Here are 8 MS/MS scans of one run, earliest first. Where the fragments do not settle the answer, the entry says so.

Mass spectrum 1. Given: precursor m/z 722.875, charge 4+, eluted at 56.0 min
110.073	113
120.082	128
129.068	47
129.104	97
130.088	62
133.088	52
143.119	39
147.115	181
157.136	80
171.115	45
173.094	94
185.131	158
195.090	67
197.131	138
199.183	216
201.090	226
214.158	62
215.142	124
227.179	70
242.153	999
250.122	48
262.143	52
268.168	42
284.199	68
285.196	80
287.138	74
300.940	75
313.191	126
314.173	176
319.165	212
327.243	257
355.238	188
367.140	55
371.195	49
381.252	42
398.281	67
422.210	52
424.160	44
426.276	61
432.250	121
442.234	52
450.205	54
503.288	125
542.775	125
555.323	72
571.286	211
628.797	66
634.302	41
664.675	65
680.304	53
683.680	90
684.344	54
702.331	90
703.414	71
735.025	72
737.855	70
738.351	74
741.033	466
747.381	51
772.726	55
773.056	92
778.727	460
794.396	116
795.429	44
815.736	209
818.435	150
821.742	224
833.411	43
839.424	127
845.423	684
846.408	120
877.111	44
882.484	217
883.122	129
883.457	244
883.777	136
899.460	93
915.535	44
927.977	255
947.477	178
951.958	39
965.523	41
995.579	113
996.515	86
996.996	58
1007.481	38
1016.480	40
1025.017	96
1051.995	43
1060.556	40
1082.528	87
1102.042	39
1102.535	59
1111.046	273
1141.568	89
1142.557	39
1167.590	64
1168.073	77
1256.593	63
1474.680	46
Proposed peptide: AGLIAEIGN[Deamidated]GHGPILAFDGHEDTVALGDK [98%]
Modified residues: deamidation on N9 | Order not shown by the fragments: A1-G2, P13-I14, T23-V24
Assigned peaks: imm H (110.07), imm F (120.08), b2 (129.07), y1-H2O (129.10), y1-NH3 (130.09), int. GL-CO (143.12), y1 (147.12), int. IA-CO (157.14), int. GL (171.12), int. AE-CO (173.09), int. IA (185.13), int. GH (195.09), int. LI-CO (199.18), int. AE (201.09), a3 (214.16), int. LI (227.18), b3 (242.15), y2 (262.14), int. GPI (268.17), int. GLI (284.20), int. IAE (314.17), y3 (319.17), a4 (327.24), b4 (355.24), int. GN[Deamidated]GH (367.14), int. AEIG (371.20), int. GPIL (381.25), a5 (398.28), b5 (426.28), y4 (432.25), y5 (503.29), y10++ (542.78), b6 (555.32), y11++ (571.29), y12++ (628.80), y19+++ (664.68), y20+++ (683.68), y13++ (702.33), y7 (703.41), y14++ (737.86), y14++ iso1 (738.35), y22+++ (741.03), y23+++ (778.73), y15++ (794.40), y8 (818.44), y24+++ (821.74), y25+++ (845.42), y26+++ (883.12), y26+++ iso1 (883.46), y17++ (899.46), y18++ (927.98), y9 (947.48), y19++ (996.52), y20++ (1025.02), y21++ (1082.53), y22-H2O++ (1102.04), y22-NH3++ (1102.54), y22++ (1111.05), y11 (1141.57), y23++ (1167.59), y12 (1256.59)

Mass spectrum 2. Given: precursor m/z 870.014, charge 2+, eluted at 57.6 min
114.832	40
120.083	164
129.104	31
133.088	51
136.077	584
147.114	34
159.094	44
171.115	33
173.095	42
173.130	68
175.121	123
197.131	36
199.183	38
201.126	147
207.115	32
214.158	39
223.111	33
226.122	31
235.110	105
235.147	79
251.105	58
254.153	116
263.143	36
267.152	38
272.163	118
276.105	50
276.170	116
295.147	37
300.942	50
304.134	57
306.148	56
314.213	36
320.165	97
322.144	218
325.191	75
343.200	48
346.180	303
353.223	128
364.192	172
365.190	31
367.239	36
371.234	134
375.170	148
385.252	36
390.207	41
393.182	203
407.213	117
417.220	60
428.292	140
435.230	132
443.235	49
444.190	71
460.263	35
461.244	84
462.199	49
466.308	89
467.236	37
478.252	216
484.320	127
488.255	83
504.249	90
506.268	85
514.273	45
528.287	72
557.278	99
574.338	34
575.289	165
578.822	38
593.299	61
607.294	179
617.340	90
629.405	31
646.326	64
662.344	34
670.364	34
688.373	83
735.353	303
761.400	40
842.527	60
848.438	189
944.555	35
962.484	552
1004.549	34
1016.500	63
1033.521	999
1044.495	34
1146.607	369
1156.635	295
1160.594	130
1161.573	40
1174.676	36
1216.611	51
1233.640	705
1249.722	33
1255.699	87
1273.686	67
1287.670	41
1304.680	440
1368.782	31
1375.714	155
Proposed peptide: AVTVIVPDN[Deamidated]QLSLAIGK [50%]; or AVTVIVPDNQ[Deamidated]LSLAIGK [10%]; or none of these [40%]
Too few site-determining ions to place the modification firmly.
Assigned peaks for the leading candidate: y1-H2O (129.10), y1 (147.11), b2 (171.12), b3-H2O (254.15), b3 (272.16), b4-H2O (353.22), b4 (371.23), b5-H2O (466.31), b5 (484.32), y11++ (578.82), y9 (944.56), y11 (1156.64), y12 (1255.70), y13 (1368.78)

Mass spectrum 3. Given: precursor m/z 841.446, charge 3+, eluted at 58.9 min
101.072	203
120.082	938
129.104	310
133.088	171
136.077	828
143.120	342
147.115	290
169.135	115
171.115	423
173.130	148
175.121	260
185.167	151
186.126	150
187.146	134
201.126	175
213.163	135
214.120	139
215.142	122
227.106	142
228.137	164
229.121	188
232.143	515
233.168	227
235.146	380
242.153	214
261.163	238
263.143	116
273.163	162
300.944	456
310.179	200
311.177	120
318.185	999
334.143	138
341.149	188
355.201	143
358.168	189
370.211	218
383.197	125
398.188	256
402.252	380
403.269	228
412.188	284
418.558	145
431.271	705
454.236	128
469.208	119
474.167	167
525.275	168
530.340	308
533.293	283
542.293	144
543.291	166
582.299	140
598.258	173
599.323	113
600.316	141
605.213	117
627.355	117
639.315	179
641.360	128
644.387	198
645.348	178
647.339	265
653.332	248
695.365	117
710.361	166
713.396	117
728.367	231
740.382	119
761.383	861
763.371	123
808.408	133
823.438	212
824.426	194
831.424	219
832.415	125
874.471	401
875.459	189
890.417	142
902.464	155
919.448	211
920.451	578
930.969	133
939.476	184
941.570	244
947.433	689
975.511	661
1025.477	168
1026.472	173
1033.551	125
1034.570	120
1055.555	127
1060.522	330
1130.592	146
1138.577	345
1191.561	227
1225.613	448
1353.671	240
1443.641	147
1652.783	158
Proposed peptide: AVFIVNPEGQIQSYTINNMGIGR at M+1 [99%]
Modified residues: none | Organism: Leuconostoc gelidum | Order not shown by the fragments: A1-V2, P7-Q10, G20-I21
Assigned peaks: imm Q (101.07), imm F (120.08), imm Y (136.08), a2 (143.12), b2 (171.12), y1 (175.12), int. GIG (228.14), y2 (232.14), int. VNP (311.18), b3 (318.19), int. NPE (341.15), int. QIQ (370.21), y4 (402.25), int. PEGQ (412.19), b4 (431.27), int. PEGQI (525.28), b5 (530.34), y5 (533.29), b6-NH3 (627.36), b6 (644.39), y6 (647.34), int. PEGQIQ (653.33), y7 (761.38), y8 (874.47), y17-NH3++ (930.97), y17++ (939.48), y9 (975.51), b10 (1055.56), y10 (1138.58), y11 (1225.61), y12 (1353.67)

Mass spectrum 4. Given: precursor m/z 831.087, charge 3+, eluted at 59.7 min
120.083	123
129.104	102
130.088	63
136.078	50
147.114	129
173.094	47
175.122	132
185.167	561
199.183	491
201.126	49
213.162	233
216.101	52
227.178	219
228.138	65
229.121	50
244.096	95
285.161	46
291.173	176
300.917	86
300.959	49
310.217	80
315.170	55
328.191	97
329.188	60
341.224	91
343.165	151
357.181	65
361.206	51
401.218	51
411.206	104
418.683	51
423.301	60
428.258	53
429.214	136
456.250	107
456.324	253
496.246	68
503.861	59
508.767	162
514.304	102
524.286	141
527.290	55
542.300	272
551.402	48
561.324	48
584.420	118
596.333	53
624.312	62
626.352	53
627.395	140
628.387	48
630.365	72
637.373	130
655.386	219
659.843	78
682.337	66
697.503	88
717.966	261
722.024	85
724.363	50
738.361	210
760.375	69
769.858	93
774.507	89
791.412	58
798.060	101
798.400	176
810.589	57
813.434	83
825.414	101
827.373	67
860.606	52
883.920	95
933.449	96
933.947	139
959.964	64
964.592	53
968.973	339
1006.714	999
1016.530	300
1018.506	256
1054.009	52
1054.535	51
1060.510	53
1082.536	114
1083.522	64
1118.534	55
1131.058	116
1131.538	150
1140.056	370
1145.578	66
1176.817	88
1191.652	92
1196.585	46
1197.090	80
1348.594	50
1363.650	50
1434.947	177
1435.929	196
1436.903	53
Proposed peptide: VLDGAVAVLDGAAGVEPQTETVWR with a calcium ion in place of two protons (+37.947 Da); the site is not settled [90%]
Assigned peaks: y1 (175.12), a2 (185.17), b2 (213.16), int. GAV (228.14), int. DGA (244.10), b3 (328.19), int. AVAV (341.22), int. DGAV (343.17), int. LDGA (357.18), y2 (361.21), a5 (428.26), b5 (456.25), y8++ (508.77), y4 (561.32), b7 (626.35), y21+++ (722.02), y6 (791.41), y23+++ (798.06), y23+++ iso1 (798.40), prec-NH3+++ (825.41), y15++ (827.37), y16++ (883.92), y17++ (933.45), y17++ iso1 (933.95), y18-H2O++ (959.96), y18++ (968.97), y8 (1016.53), y19++ (1018.51), y20++ (1054.01), y21++ (1082.54), y22-H2O++ (1131.06), y22-NH3++ (1131.54), y22++ (1140.06), y9 (1145.58), y23++ (1196.59), y23++ iso1 (1197.09)

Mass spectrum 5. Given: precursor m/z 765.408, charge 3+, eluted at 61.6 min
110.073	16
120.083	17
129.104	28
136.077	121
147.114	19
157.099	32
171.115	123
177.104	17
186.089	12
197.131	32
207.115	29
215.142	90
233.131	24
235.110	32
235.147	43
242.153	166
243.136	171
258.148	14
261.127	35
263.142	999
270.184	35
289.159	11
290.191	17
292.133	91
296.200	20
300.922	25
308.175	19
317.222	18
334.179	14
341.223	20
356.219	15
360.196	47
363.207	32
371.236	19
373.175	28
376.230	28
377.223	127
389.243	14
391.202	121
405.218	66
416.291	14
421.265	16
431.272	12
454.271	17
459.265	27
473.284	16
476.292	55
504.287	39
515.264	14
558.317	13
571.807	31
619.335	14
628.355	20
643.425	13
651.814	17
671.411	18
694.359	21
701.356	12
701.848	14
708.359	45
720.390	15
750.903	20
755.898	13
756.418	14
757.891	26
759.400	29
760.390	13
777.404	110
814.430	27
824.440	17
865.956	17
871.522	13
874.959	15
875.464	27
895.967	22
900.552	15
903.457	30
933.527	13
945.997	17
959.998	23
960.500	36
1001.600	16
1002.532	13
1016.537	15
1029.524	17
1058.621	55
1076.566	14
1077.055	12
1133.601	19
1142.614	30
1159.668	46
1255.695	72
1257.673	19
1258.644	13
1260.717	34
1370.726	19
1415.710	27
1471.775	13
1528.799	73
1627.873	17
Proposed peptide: IGAYVGTDPTADSLHLGHLIPF [90%]
Modified residues: none | Order not shown by the fragments: I1-G2, G6-H18, P21-F22
Assigned peaks: imm H (110.07), imm F (120.08), int. VG-CO (129.10), imm Y (136.08), int. VG (157.10), b2 (171.12), int. AY-CO (207.12), int. AY (235.11), b3 (242.15), int. VGT (258.15), y2 (263.14), int. GAY (292.13), int. HLG (308.18), int. AYV (334.18), int. VGTD (373.18), y3 (376.23), a4 (377.22), int. GAYV (391.20), b4 (405.22), a5 (476.29), b5 (504.29), prec-H2O+++ (759.40), y17++ (895.97), b18++ (903.46), b19++ (960.00), b19++ iso1 (960.50), b20++ (1016.54)

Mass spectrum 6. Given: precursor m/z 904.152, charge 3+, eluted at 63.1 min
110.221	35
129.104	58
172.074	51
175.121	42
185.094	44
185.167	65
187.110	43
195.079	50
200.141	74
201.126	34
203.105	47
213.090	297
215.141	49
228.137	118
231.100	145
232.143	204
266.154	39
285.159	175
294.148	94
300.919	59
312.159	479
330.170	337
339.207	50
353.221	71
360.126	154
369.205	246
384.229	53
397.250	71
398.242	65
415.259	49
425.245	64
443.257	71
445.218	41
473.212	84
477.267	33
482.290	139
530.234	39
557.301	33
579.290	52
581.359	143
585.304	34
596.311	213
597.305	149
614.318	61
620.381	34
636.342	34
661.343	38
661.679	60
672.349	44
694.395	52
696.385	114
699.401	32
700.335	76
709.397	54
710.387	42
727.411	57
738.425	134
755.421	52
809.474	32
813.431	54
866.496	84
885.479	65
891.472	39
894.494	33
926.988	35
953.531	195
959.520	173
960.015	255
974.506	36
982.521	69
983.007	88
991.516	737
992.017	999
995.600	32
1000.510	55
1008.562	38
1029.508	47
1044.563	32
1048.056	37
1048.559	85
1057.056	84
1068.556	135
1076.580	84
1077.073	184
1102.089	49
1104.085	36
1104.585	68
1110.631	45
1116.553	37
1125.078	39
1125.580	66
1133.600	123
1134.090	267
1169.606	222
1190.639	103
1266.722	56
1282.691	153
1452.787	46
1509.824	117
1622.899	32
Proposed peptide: ETVINGLPDM[Oxidation]IGGLLTDSGIDVIHGR at M+2 [99%]
Modified residues: oxidation on M10 | Order not shown by the fragments: E1-T2, P8-D9, G13-L14
Assigned peaks: int. NG (172.07), y1 (175.12), int. IN-CO (200.14), int. TV (201.13), a2 (203.11), b2-H2O (213.09), int. LT (215.14), int. IN (228.14), b2 (231.10), y2 (232.14), int. ING (285.16), b3-H2O (312.16), b3 (330.17), int. PDM[Oxidation] (360.13), y3 (369.21), int. VING (384.23), int. INGL (398.24), a4 (415.26), b4-H2O (425.25), b4 (443.26), int. LPDM[Oxidation] (473.21), y9++ (477.27), y4 (482.29), int. PDM[Oxidation]IG (530.23), b5 (557.30), y5 (581.36), y11++ (585.30), b6-H2O (596.31), b6 (614.32), y6 (696.39), b7-H2O (709.40), b7-NH3 (710.39), b7 (727.41), y15++ (755.42), y7 (809.47), y8 (866.50), y17++ (885.48), y9 (953.53), y19-CH4SO++ (959.52), y19-CH4SO++ iso1 (960.02), y19-H2O++ (982.52), y19-NH3++ (983.01), y19++ (991.52), y19++ iso1 (992.02), y20++ (1048.06), y20++ iso1 (1048.56), y10 (1068.56), y21++ (1076.58), y21++ iso1 (1077.07), y22-NH3++ (1125.08), y22-NH3++ iso1 (1125.58), y22++ (1133.60), y11 (1169.61), y12 (1282.69), y14 (1452.79), y15 (1509.82), y16 (1622.90)

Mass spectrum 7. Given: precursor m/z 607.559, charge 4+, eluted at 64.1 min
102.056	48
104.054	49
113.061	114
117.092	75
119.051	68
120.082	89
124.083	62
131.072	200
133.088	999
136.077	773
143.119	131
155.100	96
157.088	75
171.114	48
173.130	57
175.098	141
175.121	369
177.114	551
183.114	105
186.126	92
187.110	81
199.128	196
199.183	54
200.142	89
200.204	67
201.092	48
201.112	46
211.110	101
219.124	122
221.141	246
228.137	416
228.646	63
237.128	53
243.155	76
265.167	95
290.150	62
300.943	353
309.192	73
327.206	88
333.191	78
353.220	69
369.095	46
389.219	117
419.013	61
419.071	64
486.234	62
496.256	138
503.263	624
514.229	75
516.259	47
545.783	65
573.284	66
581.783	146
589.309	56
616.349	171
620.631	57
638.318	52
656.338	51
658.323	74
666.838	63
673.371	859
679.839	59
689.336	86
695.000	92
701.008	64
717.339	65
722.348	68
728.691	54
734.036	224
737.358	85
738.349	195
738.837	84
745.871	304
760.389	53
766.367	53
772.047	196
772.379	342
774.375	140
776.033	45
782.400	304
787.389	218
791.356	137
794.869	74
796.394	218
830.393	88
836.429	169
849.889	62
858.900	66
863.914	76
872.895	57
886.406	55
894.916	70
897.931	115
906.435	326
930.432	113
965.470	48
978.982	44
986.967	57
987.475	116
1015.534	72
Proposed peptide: INVQLAEAIGDLTNTYGINVDR and a calcium ion in place of two protons (+37.947 Da), position not fixed by the fragments [90%]
Assigned peaks: imm E (102.06), imm Y (136.08), y1 (175.12), a2 (200.14), b2-NH3 (211.11), b2 (228.14), y2 (290.15), b3-H2O (309.19), b3 (327.21), y3 (389.22), y4-NH3 (486.23), y4 (503.26), y5 (616.35), y6-NH3 (656.34), y6 (673.37), y14++ (794.87), y15++ (830.39), y7 (836.43), y16-NH3++ (886.41), y16++ (894.92), y17++ (930.43), y18++ (986.97), y18++ iso1 (987.48)

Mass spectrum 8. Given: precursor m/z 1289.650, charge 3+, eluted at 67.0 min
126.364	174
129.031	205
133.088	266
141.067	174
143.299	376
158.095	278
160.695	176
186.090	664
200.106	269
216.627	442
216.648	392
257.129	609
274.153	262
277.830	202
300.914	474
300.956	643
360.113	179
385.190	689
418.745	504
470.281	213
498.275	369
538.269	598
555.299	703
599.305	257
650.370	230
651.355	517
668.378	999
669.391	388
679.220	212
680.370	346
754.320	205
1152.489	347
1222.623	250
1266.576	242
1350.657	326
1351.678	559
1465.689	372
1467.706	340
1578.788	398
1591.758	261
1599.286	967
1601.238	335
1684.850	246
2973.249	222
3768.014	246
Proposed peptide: NAAQLGIPMYNVDDVDKIDLTIDGADQIADDFSAIK at M+2 [85%]; or none of these [15%]
Modified residues: none | Organism: Leuconostoc gelidum | Order not shown by the fragments: N1-A2, P8-T21, G24-A25, D26-D30, D31-K36
Assigned peaks: a2 (158.10), b2 (186.09), int. AQ (200.11), b3 (257.13), b4 (385.19), a5 (470.28), b5 (498.28), b6-NH3 (538.27), b6 (555.30), b7-H2O (650.37), b7-NH3 (651.36), b7 (668.38), y6 (680.37), y11 (1222.62), y13 (1350.66), y14 (1465.69), y15 (1578.79), y29++ (1599.29)

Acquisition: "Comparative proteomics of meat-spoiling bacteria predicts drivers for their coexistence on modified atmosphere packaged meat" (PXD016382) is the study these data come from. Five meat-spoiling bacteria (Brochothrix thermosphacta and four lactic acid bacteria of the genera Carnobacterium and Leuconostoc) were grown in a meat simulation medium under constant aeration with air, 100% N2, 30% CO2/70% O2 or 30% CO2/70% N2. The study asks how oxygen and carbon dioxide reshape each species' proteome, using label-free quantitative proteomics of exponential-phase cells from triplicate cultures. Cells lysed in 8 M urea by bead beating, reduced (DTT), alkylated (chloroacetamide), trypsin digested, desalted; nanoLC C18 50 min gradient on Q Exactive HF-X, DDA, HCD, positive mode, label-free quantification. Sample details: material: bacterial cells; medium: meat simulation medium; time: exponential growth phase. Proteins were digested with trypsin. Which instrument and fragmentation? Q Exactive HF-X and HCD.